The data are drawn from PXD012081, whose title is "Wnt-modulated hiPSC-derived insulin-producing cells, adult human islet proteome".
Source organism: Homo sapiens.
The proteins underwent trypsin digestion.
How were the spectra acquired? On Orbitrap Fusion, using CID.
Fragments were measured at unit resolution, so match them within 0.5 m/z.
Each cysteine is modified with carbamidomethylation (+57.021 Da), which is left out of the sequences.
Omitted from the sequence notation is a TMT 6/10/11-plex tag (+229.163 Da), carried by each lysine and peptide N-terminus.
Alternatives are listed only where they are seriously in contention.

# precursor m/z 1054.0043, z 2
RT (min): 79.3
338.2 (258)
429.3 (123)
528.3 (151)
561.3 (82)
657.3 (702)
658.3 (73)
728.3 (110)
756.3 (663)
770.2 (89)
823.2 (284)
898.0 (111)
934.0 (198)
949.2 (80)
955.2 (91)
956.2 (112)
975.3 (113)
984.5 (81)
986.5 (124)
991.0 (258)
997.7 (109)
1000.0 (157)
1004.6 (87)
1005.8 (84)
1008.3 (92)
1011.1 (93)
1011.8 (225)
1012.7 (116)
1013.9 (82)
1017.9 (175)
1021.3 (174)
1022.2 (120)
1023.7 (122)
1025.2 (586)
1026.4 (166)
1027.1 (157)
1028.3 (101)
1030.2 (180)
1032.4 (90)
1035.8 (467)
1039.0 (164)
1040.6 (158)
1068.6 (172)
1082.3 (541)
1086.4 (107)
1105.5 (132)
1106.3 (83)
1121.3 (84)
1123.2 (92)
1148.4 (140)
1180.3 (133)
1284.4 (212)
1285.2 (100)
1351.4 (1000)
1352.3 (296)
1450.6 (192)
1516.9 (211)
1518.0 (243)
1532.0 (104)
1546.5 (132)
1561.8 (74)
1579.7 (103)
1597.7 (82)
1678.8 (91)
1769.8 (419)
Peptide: AGAVEVPGDCVPSEGDYR
Reliability: good, 90%
Could also be: none close
Theoretical neutral mass: 2105.9891 Da
Mass error: +2.4 ppm
Intensity explained: 50%
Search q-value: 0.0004
Protein match: Obscurin-like protein 1 (OBSL1, O75147)
Residues: 572-589
Observed mass: 2105.994 Da
Order not shown by the fragments: A1-A3, P7-D9, C10-V11, P12-E14, G15-D16, Y17-R18
Assignments:
* 338.2 = y2
* 429.3 = b3
* 528.3 = b4
* 657.3 = b5
* 658.3 = b5 iso1
* 728.3 = a6
* 756.3 = b6
* 823.2 = y7
* 1025.2 = b9
* 1082.3 = y9
* 1180.3 = y10-NH3
* 1284.4 = b11
* 1351.4 = y12
* 1352.3 = y12 iso1
* 1450.6 = y13 or b13-H2O
* 1561.8 = y14-H2O
* 1579.7 = y14 or b14-H2O
* 1597.7 = b14
* 1678.8 = y15
* 1769.8 = b16